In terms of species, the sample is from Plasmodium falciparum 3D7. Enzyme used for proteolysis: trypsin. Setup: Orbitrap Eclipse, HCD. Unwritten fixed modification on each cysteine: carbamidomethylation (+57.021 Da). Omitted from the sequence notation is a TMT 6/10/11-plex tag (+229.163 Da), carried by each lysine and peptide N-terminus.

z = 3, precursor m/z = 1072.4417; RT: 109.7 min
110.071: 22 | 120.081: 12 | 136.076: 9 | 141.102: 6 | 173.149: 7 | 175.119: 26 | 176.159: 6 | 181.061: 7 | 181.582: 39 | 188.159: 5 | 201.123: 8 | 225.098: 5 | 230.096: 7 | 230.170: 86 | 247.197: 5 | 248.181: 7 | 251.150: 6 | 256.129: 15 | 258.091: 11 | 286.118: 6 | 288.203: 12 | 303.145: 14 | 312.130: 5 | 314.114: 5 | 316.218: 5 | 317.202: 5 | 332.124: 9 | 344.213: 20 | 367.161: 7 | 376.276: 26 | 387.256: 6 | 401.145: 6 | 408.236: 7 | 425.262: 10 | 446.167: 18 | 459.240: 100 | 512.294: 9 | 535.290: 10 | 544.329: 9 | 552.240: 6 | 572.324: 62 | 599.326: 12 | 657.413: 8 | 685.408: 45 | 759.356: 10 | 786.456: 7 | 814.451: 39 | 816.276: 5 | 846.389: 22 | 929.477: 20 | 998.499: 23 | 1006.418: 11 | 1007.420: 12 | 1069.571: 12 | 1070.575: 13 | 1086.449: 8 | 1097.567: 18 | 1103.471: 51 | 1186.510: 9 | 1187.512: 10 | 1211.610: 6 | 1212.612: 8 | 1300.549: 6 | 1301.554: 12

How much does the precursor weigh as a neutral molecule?
3214.303 Da, where the mass equals 3 times (m/z − 1.00728).

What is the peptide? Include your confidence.
1. NDLLEDS[Phospho]VNS[Phospho]FDLNM[Oxidation]PCSCSSHLR, 0.99

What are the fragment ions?
110.071 (immonium H), 120.081 (immonium F), 175.119 (y1), 225.098 (int SH), 230.096 (int PC-CO), 230.170 (whole tag), 251.150 (int HL), 258.091 (int PC), 288.203 (y2), 312.130 (int SSH), 316.218 (a1), 344.213 (b1), 408.236 (y3-NH3), 425.262 (y3), 459.240 (b2), 512.294 (y4), 544.329 (a3), 552.240 (y9^2+), 572.324 (b3), 599.326 (y5), 657.413 (a4), 685.408 (b4), 759.356 (y6), 786.456 (a5), 814.451 (b5), 846.389 (y7), 929.477 (b6), 998.499 (b7-H3PO4), 1006.418 (y8), 1007.420 (y8 iso1), 1086.449 (y9-NH3), 1097.567 (b8-H3PO4), 1103.471 (y9), 1186.510 (y10-CH4SO), 1187.512 (y10-CH4SO iso1), 1211.610 (b9-H3PO4), 1212.612 (b9-H3PO4 iso1), 1300.549 (y11-CH4SO)

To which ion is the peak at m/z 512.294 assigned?
The ion y4 accounts for m/z 512.294: the last 4 residues (SHLR), charge 1+.

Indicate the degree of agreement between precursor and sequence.
The theoretical m/z is 1072.4410, which gives an error of +0.7 ppm.